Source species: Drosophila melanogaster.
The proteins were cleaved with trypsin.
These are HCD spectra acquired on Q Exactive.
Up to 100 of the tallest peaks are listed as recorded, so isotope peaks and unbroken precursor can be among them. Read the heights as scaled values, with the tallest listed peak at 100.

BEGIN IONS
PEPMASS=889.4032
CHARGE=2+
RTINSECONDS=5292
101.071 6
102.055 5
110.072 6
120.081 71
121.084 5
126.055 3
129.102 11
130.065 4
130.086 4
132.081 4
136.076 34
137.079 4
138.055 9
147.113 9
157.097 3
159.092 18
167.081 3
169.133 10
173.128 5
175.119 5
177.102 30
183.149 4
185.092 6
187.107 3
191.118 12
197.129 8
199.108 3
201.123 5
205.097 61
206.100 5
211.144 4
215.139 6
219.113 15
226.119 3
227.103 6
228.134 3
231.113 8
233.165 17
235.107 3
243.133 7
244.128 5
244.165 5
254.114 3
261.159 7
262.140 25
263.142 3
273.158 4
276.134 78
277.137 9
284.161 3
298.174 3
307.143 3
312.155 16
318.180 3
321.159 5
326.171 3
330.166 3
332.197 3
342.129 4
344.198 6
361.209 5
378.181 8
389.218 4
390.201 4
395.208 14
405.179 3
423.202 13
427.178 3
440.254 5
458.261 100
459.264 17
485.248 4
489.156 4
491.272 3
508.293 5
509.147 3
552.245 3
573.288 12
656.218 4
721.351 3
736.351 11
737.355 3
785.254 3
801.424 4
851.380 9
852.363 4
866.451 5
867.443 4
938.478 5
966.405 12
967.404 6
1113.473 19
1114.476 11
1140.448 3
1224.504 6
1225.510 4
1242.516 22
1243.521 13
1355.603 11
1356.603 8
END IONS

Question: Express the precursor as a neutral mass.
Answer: 1776.792 Da, i.e. (m/z − 1.00728) × 2.

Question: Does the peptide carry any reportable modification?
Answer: No.

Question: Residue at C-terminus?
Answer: Lysine, i.e. K.

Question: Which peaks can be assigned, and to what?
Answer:
* 147.113 = y1+ +K
* 262.140 = y2+ +D
* 361.209 = y3+ +V
* 458.261 = y4+ +P
* 573.288 = y5+ +D
* 736.351 = y6+ +Y
* 851.380 = y7+ +D
* 966.405 = y8+ +D
* 1113.473 = y9+ +F
* 1242.516 = y10+ +E
* 1355.603 = y11+ +I
* 205.097 = b2+ +GF
* 276.134 = b3+ +A
* 423.202 = b4+ +F
* 129.102 = y1-H2O+
* 130.086 = y1-NH3+
* 244.128 = y2-H2O+
* 440.254 = y4-H2O+
* 1224.504 = y10-H2O+
* 177.102 = a2+
* 395.208 = a4+
* 169.133 = internal PV-CO
* 191.118 = internal FA-CO
* 197.129 = internal PV
* 215.139 = internal IE-CO
* 219.113 = internal FA
* 233.165 = internal FI-CO
* 243.133 = internal IE
* 261.159 = internal FI
* 312.155 = internal DPV
* 332.197 = internal AFI
* 390.201 = internal FIE
* 102.055 = imm. E
* 120.081 = imm. F
* 136.076 = imm. Y
* 121.084 = imm. F isotope
* 137.079 = imm. Y isotope
* 206.100 = b2+ isotope
* 263.142 = y2+ isotope
* 277.137 = b3+ isotope
* 459.264 = y4+ isotope
* 737.355 = y6+ isotope
* 967.404 = y8+ isotope
* 1114.476 = y9+ isotope
* 1225.510 = y10-H2O+ isotope
* 1243.521 = y10+ isotope
* 1356.603 = y11+ isotope

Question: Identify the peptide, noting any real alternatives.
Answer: GFAFIEFDDYDPVDK
Confidence in the match: confident

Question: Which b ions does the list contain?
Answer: b2, b3 and b4.